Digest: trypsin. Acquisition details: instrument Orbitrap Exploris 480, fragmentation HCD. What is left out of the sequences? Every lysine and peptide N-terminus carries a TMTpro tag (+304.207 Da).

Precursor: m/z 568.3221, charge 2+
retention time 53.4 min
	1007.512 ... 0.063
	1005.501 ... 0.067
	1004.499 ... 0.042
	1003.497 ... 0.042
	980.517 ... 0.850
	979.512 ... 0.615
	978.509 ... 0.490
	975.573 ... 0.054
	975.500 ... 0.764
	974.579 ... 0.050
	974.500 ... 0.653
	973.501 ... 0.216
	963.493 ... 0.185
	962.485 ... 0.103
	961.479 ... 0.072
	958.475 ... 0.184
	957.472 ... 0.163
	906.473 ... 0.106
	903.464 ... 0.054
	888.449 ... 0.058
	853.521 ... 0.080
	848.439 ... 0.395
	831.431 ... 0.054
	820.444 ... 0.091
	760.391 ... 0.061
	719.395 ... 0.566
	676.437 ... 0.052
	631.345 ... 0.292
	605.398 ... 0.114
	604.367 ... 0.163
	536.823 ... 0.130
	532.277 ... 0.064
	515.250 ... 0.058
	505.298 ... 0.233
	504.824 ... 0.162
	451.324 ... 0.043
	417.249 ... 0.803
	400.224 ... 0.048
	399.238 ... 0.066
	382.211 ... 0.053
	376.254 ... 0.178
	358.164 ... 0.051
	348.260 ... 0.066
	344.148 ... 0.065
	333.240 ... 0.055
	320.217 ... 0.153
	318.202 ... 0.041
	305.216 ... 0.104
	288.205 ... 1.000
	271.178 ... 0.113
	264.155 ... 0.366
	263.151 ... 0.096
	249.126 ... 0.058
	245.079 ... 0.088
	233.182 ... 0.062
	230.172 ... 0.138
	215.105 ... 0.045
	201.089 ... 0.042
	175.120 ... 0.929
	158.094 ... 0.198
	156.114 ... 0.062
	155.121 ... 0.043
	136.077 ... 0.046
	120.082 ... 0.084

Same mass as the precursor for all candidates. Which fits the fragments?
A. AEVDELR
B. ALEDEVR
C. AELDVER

It's A: AEVDELR. Count the b and y ions that match: 11 for A, 3 for B and 5 for C.

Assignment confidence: 0.99
Peaks accounted for: 175.120 (y1); 288.205 (y2); 417.249 (y3); 532.277 (y4); 631.345 (y5); 760.391 (y6); 376.254 (b1); 505.298 (b2); 604.367 (b3); 719.395 (b4); 848.439 (b5); 158.094 (y1-NH3); 271.178 (y2-NH3); 399.238 (y3-H2O); 400.224 (y3-NH3); 515.250 (y4-NH3); 348.260 (a1); 820.444 (a5); 215.105 (internal-VD); 245.079 (internal-DE); 344.148 (internal-EVD); 358.164 (internal-DEL); 305.216 (whole tag)